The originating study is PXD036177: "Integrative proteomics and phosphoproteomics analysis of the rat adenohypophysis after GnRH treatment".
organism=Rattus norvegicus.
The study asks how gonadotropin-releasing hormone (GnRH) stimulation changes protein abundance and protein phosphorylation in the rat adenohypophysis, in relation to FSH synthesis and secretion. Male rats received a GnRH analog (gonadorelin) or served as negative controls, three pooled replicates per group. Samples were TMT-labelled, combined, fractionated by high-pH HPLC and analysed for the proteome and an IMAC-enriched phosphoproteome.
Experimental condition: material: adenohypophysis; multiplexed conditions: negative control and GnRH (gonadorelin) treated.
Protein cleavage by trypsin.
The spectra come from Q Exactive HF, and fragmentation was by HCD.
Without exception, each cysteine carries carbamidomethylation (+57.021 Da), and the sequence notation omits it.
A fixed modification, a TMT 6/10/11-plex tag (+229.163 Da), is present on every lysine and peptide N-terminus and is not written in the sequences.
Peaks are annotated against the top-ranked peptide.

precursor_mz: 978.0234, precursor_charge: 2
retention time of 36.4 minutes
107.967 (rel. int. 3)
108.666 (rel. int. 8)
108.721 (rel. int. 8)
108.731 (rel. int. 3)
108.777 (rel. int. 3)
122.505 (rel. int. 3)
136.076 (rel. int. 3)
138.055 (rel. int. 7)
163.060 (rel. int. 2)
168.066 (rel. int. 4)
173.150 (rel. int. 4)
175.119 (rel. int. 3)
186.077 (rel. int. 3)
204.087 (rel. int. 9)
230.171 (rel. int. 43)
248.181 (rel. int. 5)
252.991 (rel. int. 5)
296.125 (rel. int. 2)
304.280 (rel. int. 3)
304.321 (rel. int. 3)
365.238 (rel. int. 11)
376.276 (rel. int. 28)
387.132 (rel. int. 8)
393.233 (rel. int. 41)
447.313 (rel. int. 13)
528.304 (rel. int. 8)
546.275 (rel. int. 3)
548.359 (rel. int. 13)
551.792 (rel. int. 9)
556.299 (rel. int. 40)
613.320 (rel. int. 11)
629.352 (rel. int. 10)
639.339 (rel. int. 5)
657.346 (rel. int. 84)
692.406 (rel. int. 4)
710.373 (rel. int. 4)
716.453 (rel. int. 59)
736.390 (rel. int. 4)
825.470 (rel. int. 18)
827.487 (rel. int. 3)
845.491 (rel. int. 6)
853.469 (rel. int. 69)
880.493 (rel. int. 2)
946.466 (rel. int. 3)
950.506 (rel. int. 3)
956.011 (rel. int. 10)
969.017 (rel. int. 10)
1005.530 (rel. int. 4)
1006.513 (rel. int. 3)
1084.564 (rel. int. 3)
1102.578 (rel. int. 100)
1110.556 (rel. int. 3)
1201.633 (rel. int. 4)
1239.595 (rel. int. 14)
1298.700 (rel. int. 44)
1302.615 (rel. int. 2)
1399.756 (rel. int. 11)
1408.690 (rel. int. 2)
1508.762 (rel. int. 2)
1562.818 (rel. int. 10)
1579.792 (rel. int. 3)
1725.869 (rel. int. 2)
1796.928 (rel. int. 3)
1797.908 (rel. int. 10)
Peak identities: 376.276 (y1 +K) | 447.313 (y2 +A) | 548.359 (y3 +T) | 716.453 (y5 +PA) | 845.491 (y6 +E) | 1005.530 (y7 +C) | 1102.578 (y8 +P) | 551.792 (y8^2+) | 1201.633 (y9 +V) | 1298.700 (y10 +P) | 1399.756 (y11 +T) | 1562.818 (y12 +Y) | 393.233 (b1 +Y) | 556.299 (b2 +Y) | 657.346 (b3 +T) | 853.469 (b5 +PV) | 1110.556 (b7 +PC) | 1239.595 (b8 +E) | 1579.792 (b12) | 827.487 (y6-18) | 1084.564 (y8-18) | 639.339 (b3-18) | 736.390 (b4-18) | 365.238 (a1) | 528.304 (a2) | 629.352 (a3) | 825.470 (a5) | 969.017 (precursor-18^2+) | 387.132 (int(PCE)) | 136.076 (imm(Y)) | 230.171 (intact tag)
Peptide: YYTPVPCEPATAK
Estimated confidence: 99%
Modified residues: only the fixed ones
Theoretical neutral mass: 1954.0276 Da
Matched intensity: 83%
Bond coverage: 11 of 12
Source protein: Signal transducer and activator of transcription (Stat5b, A0A0G2JSR4)
Residues: 691-703
Taxon: Rattus norvegicus